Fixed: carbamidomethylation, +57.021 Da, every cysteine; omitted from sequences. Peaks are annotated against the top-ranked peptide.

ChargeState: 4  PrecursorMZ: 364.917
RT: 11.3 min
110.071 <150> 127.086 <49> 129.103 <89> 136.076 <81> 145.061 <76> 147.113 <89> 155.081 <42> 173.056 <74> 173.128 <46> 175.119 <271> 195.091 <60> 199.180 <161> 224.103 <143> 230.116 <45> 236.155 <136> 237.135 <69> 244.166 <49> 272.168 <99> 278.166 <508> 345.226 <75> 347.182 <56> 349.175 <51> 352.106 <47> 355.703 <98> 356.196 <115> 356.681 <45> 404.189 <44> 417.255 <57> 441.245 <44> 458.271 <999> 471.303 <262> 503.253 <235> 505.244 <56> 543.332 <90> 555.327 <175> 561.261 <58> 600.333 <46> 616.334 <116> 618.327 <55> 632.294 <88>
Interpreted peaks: 147.11: y1, 349.18: y6 2+, 129.10: y1-H2O, 110.07: imm. H, 136.08: imm. Y
Sequence: CAHYIDGPHCVK, probability 60%

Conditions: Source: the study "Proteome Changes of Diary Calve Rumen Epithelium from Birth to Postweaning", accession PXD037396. The analysed material came from Bos taurus. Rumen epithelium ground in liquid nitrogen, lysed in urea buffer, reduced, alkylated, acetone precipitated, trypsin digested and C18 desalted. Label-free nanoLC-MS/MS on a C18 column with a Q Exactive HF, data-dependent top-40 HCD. Sample details: strain: Holstein; material: rumen epithelium. Digested with trypsin. The mass spectrometer used was Q Exactive HF, with HCD as the fragmentation method.